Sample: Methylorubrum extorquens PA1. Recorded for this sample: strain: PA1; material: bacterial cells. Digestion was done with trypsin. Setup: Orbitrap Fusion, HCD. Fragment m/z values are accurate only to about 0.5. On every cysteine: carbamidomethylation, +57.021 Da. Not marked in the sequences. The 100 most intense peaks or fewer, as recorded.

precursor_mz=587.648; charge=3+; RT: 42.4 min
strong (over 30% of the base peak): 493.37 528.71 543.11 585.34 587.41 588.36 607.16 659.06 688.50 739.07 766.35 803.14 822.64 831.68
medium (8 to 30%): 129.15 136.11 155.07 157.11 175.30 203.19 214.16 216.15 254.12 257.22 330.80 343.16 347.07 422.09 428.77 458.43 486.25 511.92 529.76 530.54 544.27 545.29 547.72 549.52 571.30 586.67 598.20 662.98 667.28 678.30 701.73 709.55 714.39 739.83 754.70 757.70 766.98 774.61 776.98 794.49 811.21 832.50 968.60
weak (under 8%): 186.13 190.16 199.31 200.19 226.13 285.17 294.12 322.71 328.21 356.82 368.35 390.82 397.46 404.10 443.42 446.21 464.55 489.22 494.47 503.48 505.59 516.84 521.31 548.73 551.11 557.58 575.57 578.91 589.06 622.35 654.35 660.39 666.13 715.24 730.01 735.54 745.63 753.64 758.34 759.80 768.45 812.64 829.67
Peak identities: 175.30 y1 +R | 203.19 y3^2 +TE | 330.80 y5^2 +VR | 493.37 y8^2 +PVE | 543.11 y9^2 +V | 607.16 y10^2 +Q | 688.50 y11^2 +Y | 739.07 y12^2 +T | 774.61 y13^2 +A | 803.14 y14^2 +G | 831.68 y15^2 +G | 157.11 b2 +VG | 214.16 b3 +G | 285.17 b4 +A | 129.15 a2 | 186.13 a3 | 136.11 imm Y
Proposed peptide: VGGATYQVPVEVRTER, very high, 99%
PTMs: none
Calculated mass: 1759.9217 Da
Bond coverage: 11 of 15
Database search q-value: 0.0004
Species: Methylorubrum extorquens
Observed mass: 1759.922 Da
Order not shown by the fragments: P9-E11, V12-R13, T14-E15